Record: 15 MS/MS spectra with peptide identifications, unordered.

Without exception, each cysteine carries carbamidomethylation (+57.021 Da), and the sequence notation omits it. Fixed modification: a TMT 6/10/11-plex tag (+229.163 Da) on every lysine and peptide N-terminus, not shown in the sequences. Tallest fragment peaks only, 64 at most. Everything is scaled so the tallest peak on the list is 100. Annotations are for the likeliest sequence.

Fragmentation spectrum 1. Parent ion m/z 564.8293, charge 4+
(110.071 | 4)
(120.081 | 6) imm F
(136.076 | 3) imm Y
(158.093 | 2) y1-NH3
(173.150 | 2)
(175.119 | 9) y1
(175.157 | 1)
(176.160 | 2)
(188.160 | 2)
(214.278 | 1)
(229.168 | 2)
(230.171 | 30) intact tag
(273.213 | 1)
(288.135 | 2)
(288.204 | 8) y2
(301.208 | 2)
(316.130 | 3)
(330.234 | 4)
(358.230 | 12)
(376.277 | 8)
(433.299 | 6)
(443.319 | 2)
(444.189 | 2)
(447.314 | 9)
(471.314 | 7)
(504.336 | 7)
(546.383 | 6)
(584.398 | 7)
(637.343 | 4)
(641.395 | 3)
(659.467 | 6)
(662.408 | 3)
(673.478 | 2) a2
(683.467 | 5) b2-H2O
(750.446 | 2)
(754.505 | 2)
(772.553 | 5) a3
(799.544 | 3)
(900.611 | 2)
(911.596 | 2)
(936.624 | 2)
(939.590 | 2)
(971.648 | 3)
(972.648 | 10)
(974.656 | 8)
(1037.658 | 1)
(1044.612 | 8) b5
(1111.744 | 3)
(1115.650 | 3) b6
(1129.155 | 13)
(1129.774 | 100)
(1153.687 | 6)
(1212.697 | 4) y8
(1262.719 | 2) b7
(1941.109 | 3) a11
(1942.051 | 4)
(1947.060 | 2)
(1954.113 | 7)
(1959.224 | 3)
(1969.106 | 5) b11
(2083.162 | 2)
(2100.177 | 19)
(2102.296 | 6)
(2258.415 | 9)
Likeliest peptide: NKVEDAFYKGELR
Estimated confidence: fairly confident, 90%
Molecular formula: C94[13C]12H169N22[15N]3O28
Calculated mass: 2255.2883 Da
Precursor mass error: -0.1 ppm
Protein match: Mitochondrial transcription rescue factor 1 (MTRES1, Q9P0P8)

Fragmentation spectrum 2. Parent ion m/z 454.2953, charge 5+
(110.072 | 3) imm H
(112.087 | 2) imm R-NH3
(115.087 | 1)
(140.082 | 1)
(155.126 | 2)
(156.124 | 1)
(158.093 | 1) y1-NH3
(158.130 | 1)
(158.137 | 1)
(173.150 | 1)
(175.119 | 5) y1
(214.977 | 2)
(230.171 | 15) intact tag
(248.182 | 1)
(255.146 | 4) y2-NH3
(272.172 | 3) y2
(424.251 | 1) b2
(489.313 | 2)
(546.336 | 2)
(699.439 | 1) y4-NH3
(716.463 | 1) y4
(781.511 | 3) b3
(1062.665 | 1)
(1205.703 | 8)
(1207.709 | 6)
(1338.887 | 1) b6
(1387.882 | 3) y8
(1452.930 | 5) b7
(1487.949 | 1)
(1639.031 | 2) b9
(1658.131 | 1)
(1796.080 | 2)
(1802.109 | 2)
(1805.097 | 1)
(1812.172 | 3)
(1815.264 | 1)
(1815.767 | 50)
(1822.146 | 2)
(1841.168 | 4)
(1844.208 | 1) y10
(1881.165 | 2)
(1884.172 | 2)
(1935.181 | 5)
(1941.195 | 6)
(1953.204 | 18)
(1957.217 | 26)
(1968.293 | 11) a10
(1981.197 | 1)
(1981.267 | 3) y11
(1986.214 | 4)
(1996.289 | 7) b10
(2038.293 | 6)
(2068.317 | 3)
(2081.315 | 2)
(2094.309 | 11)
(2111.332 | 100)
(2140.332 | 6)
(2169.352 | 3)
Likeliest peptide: GHKVTKNVSKPR
Estimated confidence: fairly confident, 90%
Molecular formula: C90[13C]16H183N25[15N]4O24
Calculated mass: 2266.4409 Da
Precursor mass error: -0.3 ppm
Protein match: Large ribosomal subunit protein eL36 (RPL36, Q9Y3U8)

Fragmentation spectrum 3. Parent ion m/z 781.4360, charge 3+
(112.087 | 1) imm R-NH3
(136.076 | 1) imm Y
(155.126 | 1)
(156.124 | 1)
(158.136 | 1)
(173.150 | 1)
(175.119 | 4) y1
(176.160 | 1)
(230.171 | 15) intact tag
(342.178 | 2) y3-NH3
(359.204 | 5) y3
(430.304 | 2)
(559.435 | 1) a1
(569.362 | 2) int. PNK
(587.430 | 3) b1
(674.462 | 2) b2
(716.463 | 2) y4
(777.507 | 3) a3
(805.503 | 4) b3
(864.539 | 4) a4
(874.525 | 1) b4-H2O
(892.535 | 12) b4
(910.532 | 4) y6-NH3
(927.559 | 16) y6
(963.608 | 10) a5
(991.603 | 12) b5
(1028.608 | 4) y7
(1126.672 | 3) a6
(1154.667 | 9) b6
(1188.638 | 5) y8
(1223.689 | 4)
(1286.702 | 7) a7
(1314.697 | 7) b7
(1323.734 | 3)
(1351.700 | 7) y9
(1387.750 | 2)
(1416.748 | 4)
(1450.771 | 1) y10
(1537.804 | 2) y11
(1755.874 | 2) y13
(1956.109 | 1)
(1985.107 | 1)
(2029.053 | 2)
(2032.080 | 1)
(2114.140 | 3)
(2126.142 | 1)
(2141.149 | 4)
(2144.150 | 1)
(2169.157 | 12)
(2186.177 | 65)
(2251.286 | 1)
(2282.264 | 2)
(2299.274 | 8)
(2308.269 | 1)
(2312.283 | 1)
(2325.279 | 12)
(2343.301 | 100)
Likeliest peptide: KSMSVYCTPNKPSR
Estimated confidence: confident, 99%
Molecular formula: C93[13C]12H175N24[15N]3O28S2
Calculated mass: 2341.2855 Da
Precursor mass error: +0.3 ppm
Protein match: Sarcoplasmic/endoplasmic reticulum calcium ATPase 2 (ATP2A2, P16615)

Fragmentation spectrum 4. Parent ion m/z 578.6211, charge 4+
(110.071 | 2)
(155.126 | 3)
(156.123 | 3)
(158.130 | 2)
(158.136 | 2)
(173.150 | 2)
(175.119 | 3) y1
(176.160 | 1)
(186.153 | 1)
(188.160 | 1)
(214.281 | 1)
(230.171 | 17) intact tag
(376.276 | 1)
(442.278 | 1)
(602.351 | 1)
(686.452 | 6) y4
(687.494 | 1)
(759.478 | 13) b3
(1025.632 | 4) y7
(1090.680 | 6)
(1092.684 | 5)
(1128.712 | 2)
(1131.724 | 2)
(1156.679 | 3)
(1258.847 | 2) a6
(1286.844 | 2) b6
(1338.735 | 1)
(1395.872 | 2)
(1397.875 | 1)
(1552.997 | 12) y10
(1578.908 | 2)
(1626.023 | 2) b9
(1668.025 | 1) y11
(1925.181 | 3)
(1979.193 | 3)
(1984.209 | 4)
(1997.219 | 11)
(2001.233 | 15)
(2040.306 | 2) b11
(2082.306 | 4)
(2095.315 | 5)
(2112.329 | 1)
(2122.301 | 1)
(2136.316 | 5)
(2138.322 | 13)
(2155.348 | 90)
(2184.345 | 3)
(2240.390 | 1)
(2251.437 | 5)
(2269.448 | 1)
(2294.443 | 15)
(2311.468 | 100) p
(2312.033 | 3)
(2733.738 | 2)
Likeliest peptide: GKDIGKPIEKGPR
Estimated confidence: fairly confident, 90%
Molecular formula: C93[13C]16H187N23[15N]4O26
Calculated mass: 2310.4559 Da
Precursor mass error: -0.3 ppm
Protein match: Endothelial differentiation-related factor 1 (EDF1, O60869)

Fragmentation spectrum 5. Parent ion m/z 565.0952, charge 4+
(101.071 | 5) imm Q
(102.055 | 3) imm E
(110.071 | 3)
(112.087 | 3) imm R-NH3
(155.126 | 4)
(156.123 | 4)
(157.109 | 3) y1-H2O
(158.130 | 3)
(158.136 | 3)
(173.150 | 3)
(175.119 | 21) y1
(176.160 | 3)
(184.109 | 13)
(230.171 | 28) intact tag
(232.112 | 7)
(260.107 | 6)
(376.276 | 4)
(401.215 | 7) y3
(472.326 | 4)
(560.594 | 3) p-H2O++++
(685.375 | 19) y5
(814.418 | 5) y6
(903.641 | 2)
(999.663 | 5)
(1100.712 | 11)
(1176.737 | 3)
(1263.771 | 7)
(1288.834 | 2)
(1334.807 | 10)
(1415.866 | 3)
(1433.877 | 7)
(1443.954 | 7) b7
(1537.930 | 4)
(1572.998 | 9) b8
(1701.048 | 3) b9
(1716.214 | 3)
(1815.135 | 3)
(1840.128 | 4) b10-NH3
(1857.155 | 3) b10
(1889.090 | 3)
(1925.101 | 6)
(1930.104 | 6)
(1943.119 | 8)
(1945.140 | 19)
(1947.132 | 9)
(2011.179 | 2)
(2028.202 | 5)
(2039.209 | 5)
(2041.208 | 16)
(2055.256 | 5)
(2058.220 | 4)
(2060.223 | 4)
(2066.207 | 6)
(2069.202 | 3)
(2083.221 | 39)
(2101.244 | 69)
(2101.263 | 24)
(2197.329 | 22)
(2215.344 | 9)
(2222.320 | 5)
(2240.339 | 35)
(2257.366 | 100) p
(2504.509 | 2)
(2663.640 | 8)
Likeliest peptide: SIKGKLEEQRPER
Estimated confidence: fairly confident, 90%
Molecular formula: C90[13C]12H176N25[15N]3O28
Calculated mass: 2256.3522 Da
Precursor mass error: -0.2 ppm
Protein match: Translationally-controlled tumor protein (TPT1, P13693)

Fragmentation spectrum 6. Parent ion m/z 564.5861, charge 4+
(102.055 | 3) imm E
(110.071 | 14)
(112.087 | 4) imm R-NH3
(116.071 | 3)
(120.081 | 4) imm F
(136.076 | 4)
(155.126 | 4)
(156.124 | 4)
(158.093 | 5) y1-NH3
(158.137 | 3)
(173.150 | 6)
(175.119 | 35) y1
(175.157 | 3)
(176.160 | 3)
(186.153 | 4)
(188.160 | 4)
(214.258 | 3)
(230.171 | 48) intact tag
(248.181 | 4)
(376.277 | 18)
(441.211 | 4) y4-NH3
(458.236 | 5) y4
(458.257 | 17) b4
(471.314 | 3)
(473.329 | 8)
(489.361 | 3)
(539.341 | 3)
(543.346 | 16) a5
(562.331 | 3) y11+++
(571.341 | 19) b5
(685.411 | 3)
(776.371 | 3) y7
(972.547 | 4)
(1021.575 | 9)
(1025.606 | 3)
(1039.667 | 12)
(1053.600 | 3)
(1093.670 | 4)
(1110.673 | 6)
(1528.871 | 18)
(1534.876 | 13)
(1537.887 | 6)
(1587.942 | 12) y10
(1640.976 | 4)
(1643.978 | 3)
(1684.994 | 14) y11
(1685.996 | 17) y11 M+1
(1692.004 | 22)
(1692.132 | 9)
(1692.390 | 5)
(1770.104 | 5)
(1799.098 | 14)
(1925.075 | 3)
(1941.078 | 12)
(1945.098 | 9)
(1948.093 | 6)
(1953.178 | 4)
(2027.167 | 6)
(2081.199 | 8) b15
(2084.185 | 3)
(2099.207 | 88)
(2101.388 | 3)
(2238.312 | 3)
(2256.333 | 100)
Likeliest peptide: GGGGLPPKKFGNPGER
Estimated confidence: fairly confident, 90%
Molecular formula: C93[13C]12H170N25[15N]3O26
Calculated mass: 2254.3155 Da
Precursor mass error: -0.1 ppm
Protein match: Probable ATP-dependent RNA helicase DDX17 (DDX17, Q92841)

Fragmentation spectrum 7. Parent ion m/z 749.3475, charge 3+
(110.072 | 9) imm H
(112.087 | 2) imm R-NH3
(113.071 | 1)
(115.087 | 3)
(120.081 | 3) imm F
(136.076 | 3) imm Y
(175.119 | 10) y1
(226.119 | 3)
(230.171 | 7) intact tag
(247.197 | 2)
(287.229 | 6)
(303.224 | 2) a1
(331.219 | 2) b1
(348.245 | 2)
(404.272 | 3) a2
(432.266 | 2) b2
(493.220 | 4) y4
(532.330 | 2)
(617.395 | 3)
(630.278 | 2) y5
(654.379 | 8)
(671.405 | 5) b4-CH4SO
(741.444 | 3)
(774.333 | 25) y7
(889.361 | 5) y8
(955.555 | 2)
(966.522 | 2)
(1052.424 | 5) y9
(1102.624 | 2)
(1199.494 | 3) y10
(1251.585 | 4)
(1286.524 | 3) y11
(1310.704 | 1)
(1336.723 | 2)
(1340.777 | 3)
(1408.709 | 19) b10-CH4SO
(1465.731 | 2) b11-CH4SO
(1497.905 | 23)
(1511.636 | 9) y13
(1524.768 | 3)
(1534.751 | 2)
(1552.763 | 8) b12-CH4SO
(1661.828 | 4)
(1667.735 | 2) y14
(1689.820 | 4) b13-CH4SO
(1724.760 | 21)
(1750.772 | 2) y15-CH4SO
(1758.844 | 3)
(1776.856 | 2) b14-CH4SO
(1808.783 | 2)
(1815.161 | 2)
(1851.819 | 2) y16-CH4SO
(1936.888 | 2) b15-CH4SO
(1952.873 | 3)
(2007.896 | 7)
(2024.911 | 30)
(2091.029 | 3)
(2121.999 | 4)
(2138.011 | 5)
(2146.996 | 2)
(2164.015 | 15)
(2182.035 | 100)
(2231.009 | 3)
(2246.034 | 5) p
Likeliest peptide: TTM[Oxidation]RPQSFYDGSHSCAR
Estimated confidence: confident, 99%
Molecular formula: C90[13C]4H145N28[15N]O31S2
Calculated mass: 2245.0207 Da
Precursor mass error: -0.0 ppm
Protein match: S-methyl-5'-thioadenosine phosphorylase (MTAP, Q13126)

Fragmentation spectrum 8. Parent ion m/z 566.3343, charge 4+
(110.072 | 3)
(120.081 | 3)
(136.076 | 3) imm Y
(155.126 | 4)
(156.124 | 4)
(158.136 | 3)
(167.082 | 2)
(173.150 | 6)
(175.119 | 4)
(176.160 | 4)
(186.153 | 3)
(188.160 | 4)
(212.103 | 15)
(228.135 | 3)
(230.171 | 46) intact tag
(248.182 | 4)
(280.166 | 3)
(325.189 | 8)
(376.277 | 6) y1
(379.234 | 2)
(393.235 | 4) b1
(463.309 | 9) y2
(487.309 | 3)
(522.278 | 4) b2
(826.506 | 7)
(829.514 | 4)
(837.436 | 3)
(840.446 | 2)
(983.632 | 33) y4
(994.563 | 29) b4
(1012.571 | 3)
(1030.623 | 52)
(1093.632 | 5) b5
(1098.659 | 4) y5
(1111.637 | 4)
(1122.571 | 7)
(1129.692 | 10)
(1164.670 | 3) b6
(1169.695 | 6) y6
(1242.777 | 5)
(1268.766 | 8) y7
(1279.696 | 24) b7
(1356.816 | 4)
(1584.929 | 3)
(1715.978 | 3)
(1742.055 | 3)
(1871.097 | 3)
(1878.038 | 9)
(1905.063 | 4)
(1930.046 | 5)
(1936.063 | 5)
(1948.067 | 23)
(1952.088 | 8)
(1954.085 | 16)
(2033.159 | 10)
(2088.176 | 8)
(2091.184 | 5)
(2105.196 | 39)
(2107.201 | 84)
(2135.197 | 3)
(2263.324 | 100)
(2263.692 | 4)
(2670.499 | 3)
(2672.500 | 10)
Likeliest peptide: YEKDVADYKSK
Estimated confidence: confident, 99%
Molecular formula: C92[13C]16H172N18[15N]4O29
Calculated mass: 2261.3079 Da
Precursor mass error: +0.1 ppm
Protein match: High mobility group protein B3 (HMGB3, O15347)

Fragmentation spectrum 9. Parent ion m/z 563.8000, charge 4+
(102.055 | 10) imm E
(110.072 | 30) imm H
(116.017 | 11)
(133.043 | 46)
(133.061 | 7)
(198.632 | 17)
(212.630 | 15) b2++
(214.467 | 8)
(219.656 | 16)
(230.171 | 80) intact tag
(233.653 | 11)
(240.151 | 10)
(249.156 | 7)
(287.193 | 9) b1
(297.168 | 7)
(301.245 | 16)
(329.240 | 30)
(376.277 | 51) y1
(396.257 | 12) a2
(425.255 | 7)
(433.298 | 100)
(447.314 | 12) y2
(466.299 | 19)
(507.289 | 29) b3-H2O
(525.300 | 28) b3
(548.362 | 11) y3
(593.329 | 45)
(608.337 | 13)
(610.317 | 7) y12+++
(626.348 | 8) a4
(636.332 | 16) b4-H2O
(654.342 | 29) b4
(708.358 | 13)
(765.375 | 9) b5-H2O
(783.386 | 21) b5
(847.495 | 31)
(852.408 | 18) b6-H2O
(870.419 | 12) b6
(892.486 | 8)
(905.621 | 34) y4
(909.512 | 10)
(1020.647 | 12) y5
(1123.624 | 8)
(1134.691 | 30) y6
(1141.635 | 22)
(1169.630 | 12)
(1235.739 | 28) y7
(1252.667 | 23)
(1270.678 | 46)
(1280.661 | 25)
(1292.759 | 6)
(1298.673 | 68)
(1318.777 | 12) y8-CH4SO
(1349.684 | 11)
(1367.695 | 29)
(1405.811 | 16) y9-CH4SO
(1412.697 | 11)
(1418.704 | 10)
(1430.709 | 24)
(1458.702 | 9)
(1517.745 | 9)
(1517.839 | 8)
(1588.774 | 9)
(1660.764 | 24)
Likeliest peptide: GHTEESM[Oxidation]TNDKTAK
Estimated confidence: confident, 99%
Molecular formula: C85[13C]12H161N22[15N]3O33S
Calculated mass: 2251.1723 Da
Precursor mass error: -0.6 ppm
Protein match: Proliferation marker protein Ki-67 (MKI67, P46013)

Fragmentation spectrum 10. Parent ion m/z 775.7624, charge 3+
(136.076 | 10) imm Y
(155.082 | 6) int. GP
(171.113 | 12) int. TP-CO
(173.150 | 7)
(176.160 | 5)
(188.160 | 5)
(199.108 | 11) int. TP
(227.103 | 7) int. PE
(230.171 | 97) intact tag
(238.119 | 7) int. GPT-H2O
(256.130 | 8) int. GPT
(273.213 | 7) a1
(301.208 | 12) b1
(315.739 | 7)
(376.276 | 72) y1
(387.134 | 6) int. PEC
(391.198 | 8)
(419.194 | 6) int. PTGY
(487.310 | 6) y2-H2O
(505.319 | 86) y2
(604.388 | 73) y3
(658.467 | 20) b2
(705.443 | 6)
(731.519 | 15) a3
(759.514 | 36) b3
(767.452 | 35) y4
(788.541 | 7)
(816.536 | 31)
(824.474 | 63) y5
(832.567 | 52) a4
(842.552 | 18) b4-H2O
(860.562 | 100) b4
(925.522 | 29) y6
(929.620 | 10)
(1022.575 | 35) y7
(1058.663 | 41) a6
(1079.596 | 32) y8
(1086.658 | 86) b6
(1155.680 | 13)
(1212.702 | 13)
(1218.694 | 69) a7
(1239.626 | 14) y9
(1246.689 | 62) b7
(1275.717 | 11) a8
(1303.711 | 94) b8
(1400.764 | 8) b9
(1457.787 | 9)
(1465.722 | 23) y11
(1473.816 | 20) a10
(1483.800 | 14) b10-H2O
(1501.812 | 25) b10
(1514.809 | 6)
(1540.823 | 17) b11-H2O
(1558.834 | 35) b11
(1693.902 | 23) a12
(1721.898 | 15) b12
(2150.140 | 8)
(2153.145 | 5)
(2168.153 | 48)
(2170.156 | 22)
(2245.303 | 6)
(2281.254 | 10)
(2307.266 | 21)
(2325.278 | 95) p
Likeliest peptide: AKTTPECGPTGYVEK
Estimated confidence: confident, 99%
Molecular formula: C94[13C]12H172N21[15N]3O31S
Calculated mass: 2324.2655 Da
Precursor mass error: -0.0 ppm
Protein match: Protein JTB (JTB, O76095)

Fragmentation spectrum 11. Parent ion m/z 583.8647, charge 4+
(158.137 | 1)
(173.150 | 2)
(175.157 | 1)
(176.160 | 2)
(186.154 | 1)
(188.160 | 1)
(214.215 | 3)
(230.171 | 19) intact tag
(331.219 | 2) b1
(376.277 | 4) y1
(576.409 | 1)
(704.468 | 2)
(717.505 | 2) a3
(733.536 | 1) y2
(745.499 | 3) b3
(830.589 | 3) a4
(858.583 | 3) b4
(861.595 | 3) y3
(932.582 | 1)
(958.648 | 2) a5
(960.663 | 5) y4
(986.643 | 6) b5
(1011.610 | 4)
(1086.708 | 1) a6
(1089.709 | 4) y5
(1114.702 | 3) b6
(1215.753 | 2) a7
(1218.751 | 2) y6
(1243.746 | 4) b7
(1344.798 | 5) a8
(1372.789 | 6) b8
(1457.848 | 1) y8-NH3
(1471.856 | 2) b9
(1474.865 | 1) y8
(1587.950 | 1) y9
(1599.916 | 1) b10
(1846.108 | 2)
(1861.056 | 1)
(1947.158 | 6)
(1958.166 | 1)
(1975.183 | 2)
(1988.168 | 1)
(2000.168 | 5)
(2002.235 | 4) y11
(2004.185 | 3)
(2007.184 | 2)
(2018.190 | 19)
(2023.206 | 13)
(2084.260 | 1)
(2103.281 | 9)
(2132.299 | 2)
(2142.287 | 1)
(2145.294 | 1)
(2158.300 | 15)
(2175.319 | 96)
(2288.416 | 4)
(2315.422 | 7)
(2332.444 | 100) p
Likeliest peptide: TGKLQQEEVQKK
Estimated confidence: fairly confident, 90%
Molecular formula: C92[13C]16H186N22[15N]4O29
Calculated mass: 2331.4297 Da
Precursor mass error: -0.0 ppm
Protein match: Kinectin (KTN1, Q86UP2)

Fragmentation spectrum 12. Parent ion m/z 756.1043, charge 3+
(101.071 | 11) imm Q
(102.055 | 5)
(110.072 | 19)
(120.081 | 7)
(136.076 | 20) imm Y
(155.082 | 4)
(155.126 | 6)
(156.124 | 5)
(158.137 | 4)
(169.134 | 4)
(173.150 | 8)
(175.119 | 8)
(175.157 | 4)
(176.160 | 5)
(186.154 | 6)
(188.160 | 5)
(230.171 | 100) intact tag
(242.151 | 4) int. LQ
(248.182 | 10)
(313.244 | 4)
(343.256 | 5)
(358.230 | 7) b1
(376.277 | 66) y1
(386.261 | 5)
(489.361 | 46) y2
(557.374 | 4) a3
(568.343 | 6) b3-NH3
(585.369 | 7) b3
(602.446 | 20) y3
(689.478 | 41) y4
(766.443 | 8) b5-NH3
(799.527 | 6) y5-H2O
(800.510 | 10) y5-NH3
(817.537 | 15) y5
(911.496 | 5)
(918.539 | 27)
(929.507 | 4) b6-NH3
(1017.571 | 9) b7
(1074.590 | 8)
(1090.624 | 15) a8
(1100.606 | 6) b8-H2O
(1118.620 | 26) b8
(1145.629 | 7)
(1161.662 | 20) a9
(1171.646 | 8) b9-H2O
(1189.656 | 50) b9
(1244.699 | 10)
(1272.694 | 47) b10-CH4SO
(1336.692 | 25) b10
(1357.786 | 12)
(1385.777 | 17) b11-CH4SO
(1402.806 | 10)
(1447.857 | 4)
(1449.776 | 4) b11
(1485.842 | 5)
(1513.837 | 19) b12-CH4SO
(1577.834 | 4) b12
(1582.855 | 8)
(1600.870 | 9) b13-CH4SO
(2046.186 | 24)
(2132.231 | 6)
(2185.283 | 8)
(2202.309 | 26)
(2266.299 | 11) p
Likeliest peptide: QARPTYATAM[Oxidation]LQSLLK
Estimated confidence: confident, 99%
Molecular formula: C95[13C]8H174N24[15N]2O28S
Calculated mass: 2265.2921 Da
Precursor mass error: -0.4 ppm
Protein match: Unconventional myosin-VI (MYO6, Q9UM54)

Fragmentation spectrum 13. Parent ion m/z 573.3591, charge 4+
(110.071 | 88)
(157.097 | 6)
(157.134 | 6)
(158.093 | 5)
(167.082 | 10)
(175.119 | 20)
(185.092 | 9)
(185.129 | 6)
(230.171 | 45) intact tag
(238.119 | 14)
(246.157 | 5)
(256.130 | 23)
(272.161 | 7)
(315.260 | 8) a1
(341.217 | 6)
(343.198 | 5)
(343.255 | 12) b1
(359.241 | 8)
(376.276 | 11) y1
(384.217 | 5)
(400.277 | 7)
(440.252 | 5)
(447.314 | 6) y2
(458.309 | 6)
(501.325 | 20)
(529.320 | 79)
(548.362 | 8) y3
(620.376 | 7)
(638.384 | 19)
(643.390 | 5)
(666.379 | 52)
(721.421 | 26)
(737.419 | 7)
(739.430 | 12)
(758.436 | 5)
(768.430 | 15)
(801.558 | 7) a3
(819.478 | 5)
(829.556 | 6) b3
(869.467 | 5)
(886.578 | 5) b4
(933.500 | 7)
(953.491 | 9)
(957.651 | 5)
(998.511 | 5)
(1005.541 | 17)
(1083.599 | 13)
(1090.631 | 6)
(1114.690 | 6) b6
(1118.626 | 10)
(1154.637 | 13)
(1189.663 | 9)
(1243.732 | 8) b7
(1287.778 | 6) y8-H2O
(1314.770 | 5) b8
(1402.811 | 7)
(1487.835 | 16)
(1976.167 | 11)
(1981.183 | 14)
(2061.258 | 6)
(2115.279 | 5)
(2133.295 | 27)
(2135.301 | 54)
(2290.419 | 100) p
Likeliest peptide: IKEGVEEAAKTAK
Estimated confidence: fairly confident, 90%
Molecular formula: C91[13C]16H184N20[15N]4O29
Calculated mass: 2289.4079 Da
Precursor mass error: -0.3 ppm
Protein match: Mitochondrial import inner membrane translocase subunit TIM44 (TIMM44, O43615)

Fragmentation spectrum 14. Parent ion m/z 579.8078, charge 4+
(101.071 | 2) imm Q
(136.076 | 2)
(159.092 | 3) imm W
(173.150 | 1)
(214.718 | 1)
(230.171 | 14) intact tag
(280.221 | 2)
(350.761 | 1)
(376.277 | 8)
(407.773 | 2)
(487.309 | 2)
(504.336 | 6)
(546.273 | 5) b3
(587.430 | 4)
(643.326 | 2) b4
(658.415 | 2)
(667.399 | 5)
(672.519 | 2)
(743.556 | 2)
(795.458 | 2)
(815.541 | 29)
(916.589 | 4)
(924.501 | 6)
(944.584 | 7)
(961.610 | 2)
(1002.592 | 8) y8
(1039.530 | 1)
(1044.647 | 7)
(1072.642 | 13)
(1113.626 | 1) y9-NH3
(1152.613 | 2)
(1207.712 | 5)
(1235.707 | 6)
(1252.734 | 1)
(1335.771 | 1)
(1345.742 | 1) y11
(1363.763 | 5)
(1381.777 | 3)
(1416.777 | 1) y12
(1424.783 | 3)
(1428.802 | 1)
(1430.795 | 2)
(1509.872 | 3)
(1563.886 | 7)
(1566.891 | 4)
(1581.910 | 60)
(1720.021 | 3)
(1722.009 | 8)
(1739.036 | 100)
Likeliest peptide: NSDPWAASQQPASSAGKR
Estimated confidence: fairly confident, 90%
Molecular formula: C93[13C]8H160N28[15N]2O32
Calculated mass: 2315.2024 Da
Precursor mass error: -0.1 ppm
Protein match: Epsin-2 (EPN2, O95208)

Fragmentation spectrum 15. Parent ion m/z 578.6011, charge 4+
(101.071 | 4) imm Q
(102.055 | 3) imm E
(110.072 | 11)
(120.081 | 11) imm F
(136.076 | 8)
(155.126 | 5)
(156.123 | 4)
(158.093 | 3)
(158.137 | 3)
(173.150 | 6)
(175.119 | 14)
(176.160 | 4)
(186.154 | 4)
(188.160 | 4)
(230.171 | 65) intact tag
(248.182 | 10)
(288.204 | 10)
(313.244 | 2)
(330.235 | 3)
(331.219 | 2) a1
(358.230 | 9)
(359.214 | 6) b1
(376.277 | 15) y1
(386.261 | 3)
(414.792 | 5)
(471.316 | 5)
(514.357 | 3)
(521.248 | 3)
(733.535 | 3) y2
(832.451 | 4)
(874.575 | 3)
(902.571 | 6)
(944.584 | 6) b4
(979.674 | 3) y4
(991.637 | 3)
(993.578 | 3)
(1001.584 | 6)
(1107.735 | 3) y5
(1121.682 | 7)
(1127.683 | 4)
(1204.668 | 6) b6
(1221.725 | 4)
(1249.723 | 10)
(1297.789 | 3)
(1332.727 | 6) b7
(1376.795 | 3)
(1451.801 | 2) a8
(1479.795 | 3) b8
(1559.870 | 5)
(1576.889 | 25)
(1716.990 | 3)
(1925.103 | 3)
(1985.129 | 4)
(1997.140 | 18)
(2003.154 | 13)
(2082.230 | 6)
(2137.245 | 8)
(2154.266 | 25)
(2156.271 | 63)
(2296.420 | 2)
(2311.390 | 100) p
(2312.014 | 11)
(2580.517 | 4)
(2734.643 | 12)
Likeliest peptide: EVKEMEQFVKK
Estimated confidence: fairly confident, 90%
Molecular formula: C94[13C]16H183N19[15N]4O27S
Calculated mass: 2310.3793 Da
Precursor mass error: -1.7 ppm
Protein match: Testin (TES, Q9UGI8)

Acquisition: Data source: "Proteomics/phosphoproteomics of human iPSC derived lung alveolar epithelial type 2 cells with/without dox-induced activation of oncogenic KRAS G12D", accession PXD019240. Derived from Homo sapiens. Digested with trypsin. Which instrument? Q Exactive HF-X. Fragment peaks have been charge-reduced to 1+ wherever their charge could be determined.